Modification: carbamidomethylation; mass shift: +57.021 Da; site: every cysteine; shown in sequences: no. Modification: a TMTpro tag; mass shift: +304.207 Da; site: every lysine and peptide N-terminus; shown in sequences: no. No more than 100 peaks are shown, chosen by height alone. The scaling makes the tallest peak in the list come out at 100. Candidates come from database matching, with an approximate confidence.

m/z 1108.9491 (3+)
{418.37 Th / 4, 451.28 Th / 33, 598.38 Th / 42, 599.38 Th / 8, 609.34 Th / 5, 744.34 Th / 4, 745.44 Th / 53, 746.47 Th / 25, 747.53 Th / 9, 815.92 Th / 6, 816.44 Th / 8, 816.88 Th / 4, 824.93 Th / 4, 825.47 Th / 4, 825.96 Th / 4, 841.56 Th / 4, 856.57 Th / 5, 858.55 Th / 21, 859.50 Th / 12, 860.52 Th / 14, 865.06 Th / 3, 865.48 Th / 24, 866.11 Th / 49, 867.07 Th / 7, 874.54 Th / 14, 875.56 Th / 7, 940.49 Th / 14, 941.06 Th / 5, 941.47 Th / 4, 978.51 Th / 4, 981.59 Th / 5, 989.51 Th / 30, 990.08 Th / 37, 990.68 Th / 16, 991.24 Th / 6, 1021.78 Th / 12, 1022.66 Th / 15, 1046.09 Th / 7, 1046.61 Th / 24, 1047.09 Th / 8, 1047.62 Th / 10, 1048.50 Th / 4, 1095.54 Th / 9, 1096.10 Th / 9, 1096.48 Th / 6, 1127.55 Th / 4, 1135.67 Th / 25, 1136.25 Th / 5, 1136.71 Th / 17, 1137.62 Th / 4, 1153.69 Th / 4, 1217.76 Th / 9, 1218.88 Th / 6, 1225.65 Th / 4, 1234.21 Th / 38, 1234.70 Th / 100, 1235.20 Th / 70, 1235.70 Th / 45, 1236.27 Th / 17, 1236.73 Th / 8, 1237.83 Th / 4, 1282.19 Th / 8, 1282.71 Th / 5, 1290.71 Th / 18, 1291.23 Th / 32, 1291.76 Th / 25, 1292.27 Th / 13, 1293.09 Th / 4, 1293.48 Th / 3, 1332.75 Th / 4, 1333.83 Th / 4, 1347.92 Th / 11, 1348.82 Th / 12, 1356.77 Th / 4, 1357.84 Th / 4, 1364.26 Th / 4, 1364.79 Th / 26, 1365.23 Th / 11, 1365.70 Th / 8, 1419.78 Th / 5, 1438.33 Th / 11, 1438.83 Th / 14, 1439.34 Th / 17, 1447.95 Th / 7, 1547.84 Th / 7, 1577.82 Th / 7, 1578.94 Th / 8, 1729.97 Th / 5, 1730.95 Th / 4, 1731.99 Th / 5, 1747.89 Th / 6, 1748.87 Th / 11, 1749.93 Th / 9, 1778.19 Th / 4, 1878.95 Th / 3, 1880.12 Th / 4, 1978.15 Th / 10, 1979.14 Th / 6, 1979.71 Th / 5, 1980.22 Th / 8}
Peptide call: ITDLIEDLDSQTVMVLVNYIFFK, probability 99%
Calculated mass: 3323.8224 Da; Share of listed intensity explained: 45%; Backbone bonds with an ion: 17 of 22; Observed mass: 3323.825 Da
Ion assignments: 418.37: b1; 451.28: y1; 598.38: y2; 599.38: y2+i; 745.44: y3; 746.47: y3+i; 815.92: b12-H2O^2; 824.93: b12^2; 841.56: y4-NH3; 858.55: y4; 859.50: y4+i; 860.52: b5; 865.48: b13-H2O^2; 874.54: b13^2; 989.51: b15^2 or b6; 1021.78: y5; 1096.10: b17^2; 1135.67: y6; 1217.76: b8; 1218.88: b8+i; 1234.21: b19^2; 1234.70: y7; 1290.71: b20^2; 1332.75: b9; 1333.83: b9+i; 1347.92: y8; 1364.26: b21^2; 1419.78: b10; 1547.84: b11; 1577.82: y10; 1729.97: b13-H2O; 1730.95: b13-H2O+i; 1747.89: b13; 1878.95: b14; 1880.12: b14+i; 1978.15: b15; 1979.14: b15+i

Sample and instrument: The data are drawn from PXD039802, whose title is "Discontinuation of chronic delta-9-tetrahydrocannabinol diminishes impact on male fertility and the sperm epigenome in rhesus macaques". The biological source of the sample is Macaca mulatta. Sample conditions: run type: fraction series; material: seminal fluid; mixed conditions: pre-THC, moderate THC, heavy THC and post-discontinuation samples plus pooled reference. Proteins were cut into peptides with trypsin. These spectra were measured on Orbitrap Fusion. Fragment masses are of low resolution, good to about 0.5 m/z.